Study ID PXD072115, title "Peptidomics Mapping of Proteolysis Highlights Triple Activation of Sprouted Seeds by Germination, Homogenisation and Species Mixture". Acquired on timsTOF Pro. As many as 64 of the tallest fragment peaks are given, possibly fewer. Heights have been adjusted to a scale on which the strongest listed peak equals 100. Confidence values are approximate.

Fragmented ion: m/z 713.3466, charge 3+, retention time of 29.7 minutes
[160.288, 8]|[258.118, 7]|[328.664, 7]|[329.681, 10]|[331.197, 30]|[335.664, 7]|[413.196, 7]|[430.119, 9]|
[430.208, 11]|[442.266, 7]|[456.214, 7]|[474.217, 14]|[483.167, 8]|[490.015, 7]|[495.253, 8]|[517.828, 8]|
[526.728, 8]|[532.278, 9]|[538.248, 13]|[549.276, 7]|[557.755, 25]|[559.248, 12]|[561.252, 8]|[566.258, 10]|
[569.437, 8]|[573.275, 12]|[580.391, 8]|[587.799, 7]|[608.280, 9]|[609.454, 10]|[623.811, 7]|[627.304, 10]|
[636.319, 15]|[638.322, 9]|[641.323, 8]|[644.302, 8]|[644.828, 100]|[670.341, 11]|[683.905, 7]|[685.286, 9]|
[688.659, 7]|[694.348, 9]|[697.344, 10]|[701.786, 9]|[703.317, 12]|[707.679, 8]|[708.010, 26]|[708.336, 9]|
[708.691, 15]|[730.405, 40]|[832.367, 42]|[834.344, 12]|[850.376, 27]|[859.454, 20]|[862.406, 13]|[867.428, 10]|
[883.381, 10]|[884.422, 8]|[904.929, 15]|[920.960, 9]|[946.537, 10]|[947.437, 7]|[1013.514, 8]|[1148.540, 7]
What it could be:
1. EQAKDMFPQGFETANLPSK 90%
PTMs: none
Molecular formula: C94H144N24O31S
Calculated mass: 2137.0150 Da
Precursor error: +1.4 ppm
Explained intensity: 49%
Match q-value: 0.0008
Observed mass: 2137.018 Da
Termini: one end was not made by the enzyme
Stretches of unproven order: E1-M6, G10-F11, T13-L16, P17-K19
Fragment matches:
m/z 331.197: y3
m/z 430.208: int. FPQG
m/z 474.217: b8++
m/z 495.253: y9-NH3++
m/z 532.278: y10++
m/z 538.248: b9++
m/z 557.755: b10-H2O++
m/z 559.248: int. PQGFE
m/z 587.799: y11-NH3++
m/z 636.319: y12-NH3++
m/z 644.828: y12++
m/z 685.286: b6-H2O
m/z 703.317: b6
m/z 707.679: parent-NH3+++
m/z 730.405: y7
m/z 832.367: b7-H2O
m/z 850.376: b7
m/z 859.454: y8
m/z 947.437: b8